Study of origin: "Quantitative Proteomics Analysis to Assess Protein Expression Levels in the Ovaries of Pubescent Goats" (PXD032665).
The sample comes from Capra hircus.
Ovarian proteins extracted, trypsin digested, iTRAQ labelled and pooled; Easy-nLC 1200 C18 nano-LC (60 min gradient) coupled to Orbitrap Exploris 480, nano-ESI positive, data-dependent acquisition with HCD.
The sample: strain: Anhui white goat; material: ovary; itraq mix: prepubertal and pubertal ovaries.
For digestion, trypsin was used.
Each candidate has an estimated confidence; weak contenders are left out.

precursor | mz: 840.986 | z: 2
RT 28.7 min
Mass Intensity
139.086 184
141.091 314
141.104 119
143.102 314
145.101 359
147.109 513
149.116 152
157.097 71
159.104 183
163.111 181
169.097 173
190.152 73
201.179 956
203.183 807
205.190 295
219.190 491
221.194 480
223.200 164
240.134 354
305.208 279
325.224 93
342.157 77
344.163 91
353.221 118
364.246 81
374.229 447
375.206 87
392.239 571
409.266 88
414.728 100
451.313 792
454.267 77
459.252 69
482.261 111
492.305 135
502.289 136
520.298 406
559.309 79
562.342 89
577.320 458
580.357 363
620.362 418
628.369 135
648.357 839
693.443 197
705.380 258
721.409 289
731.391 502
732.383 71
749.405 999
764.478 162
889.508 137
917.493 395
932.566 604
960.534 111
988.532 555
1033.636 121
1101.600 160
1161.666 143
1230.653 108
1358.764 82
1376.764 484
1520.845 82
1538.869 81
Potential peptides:
* [+304.2054]-SQGATPAAIEK[+304.2054] (confidence 0.99)
Modified residues: an iTRAQ 8-plex tag on the N-terminus and an iTRAQ 8-plex tag on K11 | Theoretical neutral mass: 1679.9668 Da | Explained intensity: 54% | Specificity: one end was not made by the enzyme | Order not shown by the fragments: P6-A7
Identified fragments: b5 at 749.41 | b4 at 648.36 | y1 at 451.31 | y6 at 932.57 | b1 at 392.24 | b8 at 988.53 | b5-H2O at 731.39 | b3 at 577.32 | a4 at 620.36 | b2 at 520.30 | b7 at 917.49 | y2 at 580.36 | internal PAA at 240.13 | a5 at 721.41 | tag ion at 305.21 | y3 at 693.44 | internal PA at 169.10 | y4 at 764.48 | b9 at 1101.60 | y9 at 1161.67 | b2-H2O at 502.29 | a2 at 492.31 | internal PAAIE at 482.26 | a8 at 960.53 | b10 at 1230.65 | y2-H2O at 562.34 | a1 at 364.25 | b3-H2O at 559.31 | b5-NH3 at 732.38